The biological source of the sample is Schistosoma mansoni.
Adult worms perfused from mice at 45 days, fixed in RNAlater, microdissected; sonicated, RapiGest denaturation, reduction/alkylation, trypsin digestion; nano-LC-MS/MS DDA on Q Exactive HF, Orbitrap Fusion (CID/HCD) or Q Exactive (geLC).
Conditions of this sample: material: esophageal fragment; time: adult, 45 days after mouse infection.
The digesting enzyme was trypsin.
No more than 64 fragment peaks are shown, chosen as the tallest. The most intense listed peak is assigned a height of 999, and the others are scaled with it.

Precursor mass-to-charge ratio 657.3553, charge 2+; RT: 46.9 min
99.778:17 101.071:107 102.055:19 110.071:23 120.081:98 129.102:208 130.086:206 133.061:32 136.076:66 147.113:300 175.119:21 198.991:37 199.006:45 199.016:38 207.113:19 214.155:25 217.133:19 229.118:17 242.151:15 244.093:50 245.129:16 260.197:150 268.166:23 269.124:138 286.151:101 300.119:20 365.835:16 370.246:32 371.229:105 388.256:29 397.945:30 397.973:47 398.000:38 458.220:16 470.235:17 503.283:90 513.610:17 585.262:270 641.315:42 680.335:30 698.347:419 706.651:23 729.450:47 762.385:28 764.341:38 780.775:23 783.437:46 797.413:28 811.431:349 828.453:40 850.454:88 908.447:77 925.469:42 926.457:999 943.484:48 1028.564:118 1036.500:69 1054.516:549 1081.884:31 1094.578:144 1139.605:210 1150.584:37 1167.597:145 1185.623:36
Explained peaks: 147.113 (y1) | 260.197 (y2) | 388.256 (y3) | 503.283 (y4) | 729.450 (y6) | 1028.564 (y9) | 286.151 (b2) | 470.235 (b4) | 585.262 (b5) | 698.347 (b6) | 811.431 (b7) | 926.457 (b8) | 1054.516 (b9) | 1167.597 (b10) | 129.102 (y1-H2O) | 130.086 (y1-NH3) | 370.246 (y3-H2O) | 371.229 (y3-NH3) | 269.124 (b2-NH3) | 680.335 (b6-H2O) | 908.447 (b8-H2O) | 1036.500 (b9-H2O) | 1150.584 (b10-NH3) | 102.055 (a1) | 783.437 (a7) | 1139.605 (a10) | 214.155 (int(QL-CO)) | 229.118 (int(DL)) | 242.151 (int(QL)) | 244.093 (int(DQ)) | 300.119 (int(PSD)) | 641.315 (int(PSDLID)) | 101.071 (imm Q)
Peptide: ERPSDLIDQLK (confidence 0.99)
Modifications: none; Chemical formula: C56H96N16O20; Theoretical neutral mass: 1312.6987 Da; Error: -2.0 ppm; Intensity explained: 81%; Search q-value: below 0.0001; Precursor neutral mass: 1312.696 Da; Order not fixed by the main ion series: E1-R2, P3-S4